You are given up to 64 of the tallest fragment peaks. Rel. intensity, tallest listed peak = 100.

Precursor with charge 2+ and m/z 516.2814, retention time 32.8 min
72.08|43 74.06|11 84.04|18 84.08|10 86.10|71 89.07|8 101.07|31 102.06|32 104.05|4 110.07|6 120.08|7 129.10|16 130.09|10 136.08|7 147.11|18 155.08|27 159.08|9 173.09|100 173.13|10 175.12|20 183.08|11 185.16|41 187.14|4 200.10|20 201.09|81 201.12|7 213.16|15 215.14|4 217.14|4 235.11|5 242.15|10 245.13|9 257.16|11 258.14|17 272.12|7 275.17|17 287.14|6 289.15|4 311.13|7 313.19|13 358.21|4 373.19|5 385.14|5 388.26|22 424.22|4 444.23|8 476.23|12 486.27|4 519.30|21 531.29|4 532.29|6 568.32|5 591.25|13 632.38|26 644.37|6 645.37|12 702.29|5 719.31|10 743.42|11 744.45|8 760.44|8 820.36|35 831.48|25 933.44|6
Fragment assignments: 147.11 y1, 275.17 y2, 388.26 y3, 519.30 y4, 632.38 y5, 760.44 y6, 831.48 y7, 201.09 b2, 272.12 b3, 129.10 y1-H2O, 130.09 y1-NH3, 257.16 y2-H2O, 258.14 y2-NH3, 743.42 y6-NH3, 183.08 b2-H2O, 173.09 a2, 200.10 AQ internal, 217.14 LM-CO internal, 242.15 QL internal, 245.13 LM internal, 313.19 AQL internal, 358.21 LML internal, 373.19 QLM internal, 444.23 AQLM internal, 486.27 QLML internal, 84.04 imm. E-H2O, 84.08 imm. K-NH3, 86.10 imm. L/I, 101.07 imm. Q, 102.06 imm. E, 104.05 imm. M
Possible peptides:
- AEAQLMLQK | 99%
Modifications: none
Molecular formula: C44H78N12O14S
Calculated mass: 1030.5481 Da
Matched intensity: 63%
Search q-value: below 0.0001
Protein match: Uncharacterized protein (MXAN_2457, Q1D9J3)
Residues: 40-48
Precursor neutral mass: 1030.548 Da
Another precursor seems to contribute: VLTQDWDR/2 at m/z 516.76, with 175.12 y1, 213.16 b2, 476.23 y3, 591.25 y4, 719.31 y5, 820.36 y6, 933.44 y7

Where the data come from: The sample material stems from Myxococcus xanthus DK 1622. Proteolytic enzyme: trypsin. Mass spectrometer used: Q Exactive.